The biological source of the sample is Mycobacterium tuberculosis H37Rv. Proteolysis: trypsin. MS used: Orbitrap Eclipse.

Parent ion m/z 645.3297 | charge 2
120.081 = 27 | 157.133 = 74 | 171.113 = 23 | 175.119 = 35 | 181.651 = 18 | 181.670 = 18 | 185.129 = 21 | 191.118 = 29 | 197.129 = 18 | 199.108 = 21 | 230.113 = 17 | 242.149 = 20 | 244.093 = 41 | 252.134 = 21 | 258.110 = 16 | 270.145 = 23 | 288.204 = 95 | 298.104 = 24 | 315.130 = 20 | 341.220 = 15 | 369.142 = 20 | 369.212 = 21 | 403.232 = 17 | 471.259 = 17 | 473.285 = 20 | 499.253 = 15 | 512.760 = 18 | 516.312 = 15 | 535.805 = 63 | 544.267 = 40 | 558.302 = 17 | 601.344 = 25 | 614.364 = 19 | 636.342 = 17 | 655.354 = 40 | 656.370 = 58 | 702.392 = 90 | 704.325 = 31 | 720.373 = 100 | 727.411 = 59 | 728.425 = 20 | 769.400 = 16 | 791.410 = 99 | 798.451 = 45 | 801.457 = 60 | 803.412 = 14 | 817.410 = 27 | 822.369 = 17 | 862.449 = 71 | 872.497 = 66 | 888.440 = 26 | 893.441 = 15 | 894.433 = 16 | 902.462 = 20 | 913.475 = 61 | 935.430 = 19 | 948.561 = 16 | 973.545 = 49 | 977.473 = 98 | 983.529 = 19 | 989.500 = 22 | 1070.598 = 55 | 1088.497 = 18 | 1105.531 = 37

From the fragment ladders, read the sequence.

Precursor m/z = 645.3297, charge = 2+, neutral mass = 1288.645 Da.

y-ion ladder, read starting at the C-terminus, from H2O plus a proton (19.018):
y1 175.119: +156.101 = R
y2 288.204: +113.085 = L/I
y3 403.232: +115.028 = D
y4 516.312: +113.080 = L/I
y6 720.373: +204.061 = a gap that could be G + M(+15.99)
y7 791.410: +71.037 = A
y8 862.449: +71.039 = A
y9 977.473: +115.024 = D
y10 1105.531: +128.058 = Q
Between the last y ion and the whole peptide (MH+): 184.12 = a gap that could be A + L/I

Starting from a proton (1.007), the b series reads from the N-terminus:
b2 185.129: +184.122 = a gap that could be A + L/I
b 499.253: +314.124 = a gap that could be Q + W

Combined: {184.122}QDAA{204.061}LDLR. These steps give only the mass of each gap. I and L are not distinguished.

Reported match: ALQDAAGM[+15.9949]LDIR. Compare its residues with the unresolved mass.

184.122: AL, 184.121 by calculation
204.061: GM[+15.9949], 204.057 by calculation
Whole peptide: calculated 1288.645 Da, measured 1288.645.

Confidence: very strong, 99%
Peak annotations:
720.373 → y(6)
791.410 → y(7)
977.473 → y(9)
288.204 → y(2)
157.133 → a(2)
862.449 → y(8)
913.475 → y(9)-CH4SO
727.411 → y(7)-CH4SO
656.370 → y(6)-CH4SO
798.451 → y(8)-CH4SO
544.267 → y(10)-H2O++
1105.531 → y(10)
175.119 → y(1)
185.129 → b(2)
315.130 → int(QDA)
1088.497 → y(10)-NH3
471.259 → a(5)
403.232 → y(3)
258.110 → int(DAA)
516.312 → y(4)
499.253 → b(5)
Probable co-eluting peptide: AFPTAVTQAVQR/2 at m/z 644.86, with y(4) 473.285, y(5) 601.344, y(6) 702.392, y(7) 801.457, y(8) 872.497, y(9) 973.545, y(10) 1070.598